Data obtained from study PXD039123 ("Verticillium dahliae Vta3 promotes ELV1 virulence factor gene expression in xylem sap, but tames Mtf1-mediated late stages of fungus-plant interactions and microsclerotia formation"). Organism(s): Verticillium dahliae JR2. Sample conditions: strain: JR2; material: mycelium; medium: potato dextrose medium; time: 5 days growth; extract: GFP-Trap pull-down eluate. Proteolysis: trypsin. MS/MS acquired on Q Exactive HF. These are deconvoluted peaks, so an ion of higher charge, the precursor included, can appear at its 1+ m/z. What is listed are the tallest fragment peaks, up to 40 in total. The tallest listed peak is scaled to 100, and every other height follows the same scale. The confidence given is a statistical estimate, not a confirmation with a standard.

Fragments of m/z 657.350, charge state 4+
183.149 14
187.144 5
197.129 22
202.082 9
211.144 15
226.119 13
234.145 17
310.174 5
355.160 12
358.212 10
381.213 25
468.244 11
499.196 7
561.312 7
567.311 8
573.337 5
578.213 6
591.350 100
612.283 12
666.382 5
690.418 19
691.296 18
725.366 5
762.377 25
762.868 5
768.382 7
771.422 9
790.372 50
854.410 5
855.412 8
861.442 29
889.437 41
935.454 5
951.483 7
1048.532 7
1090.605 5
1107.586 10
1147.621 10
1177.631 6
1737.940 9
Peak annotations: 234.145 -> y2 | 381.213 -> y3 | 591.350 -> y5 | 690.418 -> y6 | 1090.605 -> y10 | 1177.631 -> y11 | 771.422 -> y15++ | 1737.940 -> y17 | 202.082 -> b2 | 578.213 -> b5 | 691.296 -> b6 | 790.372 -> b7 | 889.437 -> b8 | 725.366 -> b14++ | 573.337 -> y5-H2O | 762.377 -> a7 | 861.442 -> a8 | 183.149 -> int. PL-CO | 197.129 -> int. VP | 211.144 -> int. PL | 226.119 -> int. PQ | 358.212 -> int. PLF | 561.312 -> int. PVIGGH
Matches:
1. SNPQELVVPVIGGHSGETIVPLFSK with a sodium ion in place of a proton (+21.982 Da) (unlocalised), fairly confident, 90%